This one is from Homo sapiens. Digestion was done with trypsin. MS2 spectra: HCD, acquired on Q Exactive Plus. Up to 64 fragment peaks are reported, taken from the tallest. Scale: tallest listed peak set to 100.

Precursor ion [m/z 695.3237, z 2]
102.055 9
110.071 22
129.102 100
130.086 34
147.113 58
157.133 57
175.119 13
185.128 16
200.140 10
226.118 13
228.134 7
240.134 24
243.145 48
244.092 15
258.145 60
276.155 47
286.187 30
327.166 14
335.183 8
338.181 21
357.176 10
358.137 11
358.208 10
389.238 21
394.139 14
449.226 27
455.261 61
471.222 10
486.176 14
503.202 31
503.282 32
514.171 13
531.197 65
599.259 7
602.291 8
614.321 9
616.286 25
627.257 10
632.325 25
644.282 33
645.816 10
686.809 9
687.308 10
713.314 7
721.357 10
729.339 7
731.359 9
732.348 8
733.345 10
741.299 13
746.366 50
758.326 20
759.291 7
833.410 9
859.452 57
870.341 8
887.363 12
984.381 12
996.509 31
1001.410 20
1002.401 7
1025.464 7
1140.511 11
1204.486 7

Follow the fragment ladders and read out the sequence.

The precursor ion at m/z 695.3237 carries charge 2+, so its neutral mass is 1388.633 Da.

y-ion series, C-terminus onward, starting at 19.018 (water plus a proton):
y1 147.113: +128.095 = K
y2 276.155: +129.042 = E
y3 389.238: +113.083 = L/I
y4 503.282: +114.044 = N
y5 632.325: +129.043 = E
y6 746.366: +114.041 = N
y7 859.452: +113.086 = L/I
y8 996.509: +137.057 = H
What is left from the last y ion to MH+: 393.13 = an unassigned stretch

We read the b series from the N-terminus, starting from a proton (1.007):
b2 243.145: +242.138 = a gap (could be E + L/I, or K + N, in either order)
b3 394.139: +150.994 = C(+47.98)
b4 531.197: +137.058 = H
b5 644.282: +113.085 = L/I
b6 758.326: +114.044 = N
b7 887.363: +129.037 = E
b8 1001.410: +114.047 = N
Interval from the last b ion to the full peptide (MH+ less H2O): 370.22 = an unassigned stretch

From these steps alone: [gap 242.138]C[Trioxidation]HLNENLEK. Mass does not tell L from I, so L stands for either.

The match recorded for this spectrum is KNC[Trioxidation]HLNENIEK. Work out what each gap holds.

KN weighs 242.138, for the gap of 242.138.
Whole peptide: calculated 1388.635 Da, measured 1388.633.

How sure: high, 90%
Labelled peaks: {"imm. E": 102.055, "imm. H": 110.071, "y1-18": 129.102, "y1-17": 130.086, "y1": 147.113, "LN-28 internal": 200.140, "b2-17": 226.118, "LN internal": 228.134, "b2": 243.145, "NE internal": 244.092, "y2-18": 258.145, "y2": 276.155, "LNE internal": 357.176, "NEN internal": 358.137, "y3": 389.238, "b3": 394.139, "LNEN internal": 471.222, "a4": 503.202, "y4": 503.282, "b4-17": 514.171, "b4": 531.197, "a5": 616.286, "b5-17": 627.257, "y5": 632.325, "b5": 644.282, "p-17^2+": 686.809, "p-17^2+ 13C": 687.308, "y6-17": 729.339, "b6-17": 741.299, "y6": 746.366, "b6": 758.326, "y7": 859.452, "b7-17": 870.341, "b7": 887.363, "b8-17": 984.381, "y8": 996.509, "b8": 1001.410}